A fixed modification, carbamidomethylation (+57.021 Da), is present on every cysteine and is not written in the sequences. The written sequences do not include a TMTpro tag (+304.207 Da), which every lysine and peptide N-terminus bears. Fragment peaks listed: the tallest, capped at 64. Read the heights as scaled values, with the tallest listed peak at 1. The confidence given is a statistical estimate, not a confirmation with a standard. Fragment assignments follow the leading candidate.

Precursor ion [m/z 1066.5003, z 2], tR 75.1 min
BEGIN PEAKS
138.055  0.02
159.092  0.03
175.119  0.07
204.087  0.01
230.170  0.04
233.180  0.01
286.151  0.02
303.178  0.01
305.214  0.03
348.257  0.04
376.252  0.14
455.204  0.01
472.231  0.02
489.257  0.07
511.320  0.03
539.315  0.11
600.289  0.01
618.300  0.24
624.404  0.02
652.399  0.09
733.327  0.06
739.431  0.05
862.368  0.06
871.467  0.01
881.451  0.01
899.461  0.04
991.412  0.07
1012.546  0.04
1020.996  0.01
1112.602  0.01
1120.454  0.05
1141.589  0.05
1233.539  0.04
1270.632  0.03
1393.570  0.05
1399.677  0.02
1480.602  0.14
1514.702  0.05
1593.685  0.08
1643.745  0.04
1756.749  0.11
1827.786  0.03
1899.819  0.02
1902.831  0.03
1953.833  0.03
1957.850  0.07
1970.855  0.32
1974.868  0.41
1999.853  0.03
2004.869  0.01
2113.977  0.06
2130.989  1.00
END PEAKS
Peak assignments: y1 +R at 175.12 | y2 +Q at 303.18 | y3 +W at 489.26 | y4 +E at 618.30 | y5 +D at 733.33 | y6 +E at 862.37 | y7 +E at 991.41 | y8 +E at 1120.45 | y9 +L at 1233.54 | y10 +C at 1393.57 | y11 +S at 1480.60 | y12 +L at 1593.69 | y13 +Y at 1756.75 | b1 +A at 376.25 | b2 +Y at 539.32 | b3 +L at 652.40 | b4 +S at 739.43 | b5 +C at 899.46 | b6 +L at 1012.55 | b7 +E at 1141.59 | b8 +E at 1270.63 | b9 +E at 1399.68 | b10 +D at 1514.70 | b11 +E at 1643.75 | y2-NH3 at 286.15 | y3-NH3 at 472.23 | y4-H2O at 600.29 | b5-H2O at 881.45 | a1 at 348.26 | a2 at 511.32 | a3 at 624.40 | a5 at 871.47 | imm W at 159.09 | cleaved tag at 305.21
Ranking:
  AYLSCLEEEDEWQR	99%
Elemental formula: C86[13C]7H139N21[15N]2O32S | Monoisotopic mass: 2130.9853 Da | Matched intensity: 48% | Bond coverage: 13 of 13 | Protein match: Coiled-coil domain-containing protein 127 (Ccdc127, Q6PEB9) | Location: 140-153

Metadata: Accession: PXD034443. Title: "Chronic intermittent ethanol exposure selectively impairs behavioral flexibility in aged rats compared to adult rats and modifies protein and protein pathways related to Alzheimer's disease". Sampled organism(s): Rattus norvegicus. Sample details: material: hippocampus; time: young adult (8 weeks old at start); tmt mix: ethanol gavage and water gavage rats; fraction: 13. The protease used was trypsin. Instrument: Q Exactive HF.